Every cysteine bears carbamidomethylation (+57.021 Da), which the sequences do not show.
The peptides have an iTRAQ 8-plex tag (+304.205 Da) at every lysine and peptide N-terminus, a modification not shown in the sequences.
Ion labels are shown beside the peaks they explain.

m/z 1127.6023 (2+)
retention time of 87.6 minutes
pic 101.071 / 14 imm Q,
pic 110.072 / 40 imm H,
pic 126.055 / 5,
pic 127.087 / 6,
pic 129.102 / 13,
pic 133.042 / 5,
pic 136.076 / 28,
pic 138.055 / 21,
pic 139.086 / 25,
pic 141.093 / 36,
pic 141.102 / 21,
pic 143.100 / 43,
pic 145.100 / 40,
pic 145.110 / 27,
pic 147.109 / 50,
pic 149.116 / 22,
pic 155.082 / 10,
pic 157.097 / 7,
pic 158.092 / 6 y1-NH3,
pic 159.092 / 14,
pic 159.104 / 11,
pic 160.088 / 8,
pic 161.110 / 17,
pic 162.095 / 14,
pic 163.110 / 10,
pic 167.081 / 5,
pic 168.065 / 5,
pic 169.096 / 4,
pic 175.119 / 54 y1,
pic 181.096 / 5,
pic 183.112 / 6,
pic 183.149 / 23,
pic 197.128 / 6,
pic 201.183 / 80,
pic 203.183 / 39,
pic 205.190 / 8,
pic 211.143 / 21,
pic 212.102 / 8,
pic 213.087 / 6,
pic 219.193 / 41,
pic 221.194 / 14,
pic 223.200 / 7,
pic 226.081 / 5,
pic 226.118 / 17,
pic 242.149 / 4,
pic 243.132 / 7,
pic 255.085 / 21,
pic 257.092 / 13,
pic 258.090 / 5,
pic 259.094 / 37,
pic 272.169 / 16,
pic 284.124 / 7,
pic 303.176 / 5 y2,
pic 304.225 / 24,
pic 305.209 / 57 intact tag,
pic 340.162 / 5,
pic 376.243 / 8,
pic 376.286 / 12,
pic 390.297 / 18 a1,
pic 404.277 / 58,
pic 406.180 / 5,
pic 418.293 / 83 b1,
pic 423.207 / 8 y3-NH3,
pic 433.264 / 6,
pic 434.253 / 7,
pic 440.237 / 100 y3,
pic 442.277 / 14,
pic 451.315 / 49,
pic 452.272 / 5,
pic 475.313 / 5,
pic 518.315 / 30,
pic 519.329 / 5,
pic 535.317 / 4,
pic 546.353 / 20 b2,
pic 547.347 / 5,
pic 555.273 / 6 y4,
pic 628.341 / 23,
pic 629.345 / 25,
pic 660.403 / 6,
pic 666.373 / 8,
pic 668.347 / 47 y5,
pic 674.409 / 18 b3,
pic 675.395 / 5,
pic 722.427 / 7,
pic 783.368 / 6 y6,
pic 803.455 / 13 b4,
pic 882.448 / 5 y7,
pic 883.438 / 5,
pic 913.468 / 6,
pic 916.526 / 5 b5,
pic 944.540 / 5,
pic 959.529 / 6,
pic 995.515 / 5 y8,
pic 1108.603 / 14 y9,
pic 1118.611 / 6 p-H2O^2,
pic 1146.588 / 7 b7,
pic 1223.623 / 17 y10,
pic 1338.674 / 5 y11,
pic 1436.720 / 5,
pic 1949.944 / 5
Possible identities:
1) LQQELDDLLVDLDHQR (confidence 0.99)
Chemical formula: C90[13C]7H160N27[15N]O33; Precursor error: -0.3 ppm; Protein: Myosin-9 (MYH9, P35579); Residues: 1418-1433; Taxon: Homo sapiens

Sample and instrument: Sample origin: Homo sapiens. The study looks for proteins that differ in uterosacral ligament connective tissue between women with pelvic organ prolapse and control women. Tissue from four prolapse patients and four controls was labelled with iTRAQ, and the labelled samples were pooled and analysed together; candidates were checked by western blot. Conditions of this sample: material: uterosacral ligament connective tissue. Cleavage enzyme: trypsin. The peptides were measured on Q Exactive.